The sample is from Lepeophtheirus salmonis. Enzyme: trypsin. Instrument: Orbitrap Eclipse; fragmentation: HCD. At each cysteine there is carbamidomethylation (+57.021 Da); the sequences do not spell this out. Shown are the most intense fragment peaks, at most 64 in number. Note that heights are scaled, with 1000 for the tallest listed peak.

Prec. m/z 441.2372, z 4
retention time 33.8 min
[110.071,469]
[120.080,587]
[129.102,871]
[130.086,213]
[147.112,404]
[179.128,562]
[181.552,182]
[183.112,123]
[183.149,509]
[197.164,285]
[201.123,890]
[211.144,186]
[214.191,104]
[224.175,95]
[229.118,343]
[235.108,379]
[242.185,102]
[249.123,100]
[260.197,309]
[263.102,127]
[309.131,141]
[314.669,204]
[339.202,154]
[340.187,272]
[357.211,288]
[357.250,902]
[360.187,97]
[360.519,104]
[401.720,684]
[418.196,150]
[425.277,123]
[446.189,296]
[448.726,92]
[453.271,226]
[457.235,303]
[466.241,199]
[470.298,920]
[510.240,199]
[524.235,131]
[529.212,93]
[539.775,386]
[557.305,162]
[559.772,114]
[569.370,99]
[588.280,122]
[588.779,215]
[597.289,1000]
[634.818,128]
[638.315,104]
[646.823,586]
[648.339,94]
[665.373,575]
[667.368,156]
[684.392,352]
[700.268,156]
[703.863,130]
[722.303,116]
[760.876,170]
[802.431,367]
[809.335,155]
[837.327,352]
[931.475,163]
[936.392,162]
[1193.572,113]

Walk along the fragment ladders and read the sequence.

Precursor m/z 441.2372 at 4+ works out to 1760.920 Da neutral mass.

y series, read from the C-terminus, starting from water plus a proton (19.018):
y1 147.112: +128.094 = K
y2 260.197: +113.085 = L/I
y3 357.250: +97.053 = P
y ion 665.373: +308.123 = a gap, not read here
y ion 802.431: +137.058 = H
y ion 931.475: +129.044 = E
y ion 1193.572: +262.097 = a mass that would fit D + F, or M + M
MH+ - last y ion: 568.35 = a gap, not read here

b series (read from the N-terminus; start 1.007, a proton):
b2 242.185: +241.178 = a mass that would fit K + L/I
b3 357.211: +115.026 = D
b4 470.298: +113.087 = L/I
b5 569.370: +99.072 = V
b6 684.392: +115.022 = D

Between the cleavages of b 684.392 and y 931.475, by the precursor mass: 147.07 = F

Sequence with mass gaps: {241.178}DLVDFEH{308.123}PLK. Each L may be isoleucine.

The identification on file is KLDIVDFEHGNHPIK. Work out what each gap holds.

241.178 Da is KL, whose residues add up to 241.179.
308.123 Da is GNH, whose residues add up to 308.123.
The peptide's calculated mass is 1760.921 Da.

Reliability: 99%
Fragment assignments:
| m/z | ion |
|---|---|
| 110.071 | imm H |
| 120.080 | imm F |
| 129.102 | y1-H2O |
| 130.086 | y1-NH3 |
| 147.112 | y1 |
| 179.128 | y3 2+ |
| 183.149 | int. PI-CO |
| 201.123 | int. LD-CO |
| 211.144 | int. PI |
| 214.191 | a2 |
| 224.175 | b2-H2O |
| 229.118 | int. LD |
| 235.108 | int. DF-CO |
| 242.185 | b2 |
| 260.197 | y2 |
| 263.102 | int. DF |
| 309.131 | int. HGN |
| 339.202 | b3-H2O |
| 340.187 | b3-NH3 |
| 357.211 | b3 |
| 357.250 | y3 |
| 360.187 | y9 3+ |
| 360.519 | y9 3+ isotope |
| 401.720 | y7 2+ |
| 446.189 | int. HGNH |
| 453.271 | b4-NH3 |
| 457.235 | y8-H2O 2+ |
| 466.241 | y8 2+ |
| 470.298 | b4 |
| 539.775 | y9 2+ |
| 569.370 | b5 |
| 588.280 | y10-H2O 2+ |
| 588.779 | y10-NH3 2+ |
| 597.289 | y10 2+ |
| 634.818 | b11 2+ |
| 638.315 | y11-NH3 2+ |
| 646.823 | y11 2+ |
| 665.373 | y6 |
| 667.368 | b6-NH3 |
| 684.392 | b6 |
| 760.876 | y13 2+ |
| 802.431 | y7 |
| 931.475 | y8 |
| 1193.572 | y10 |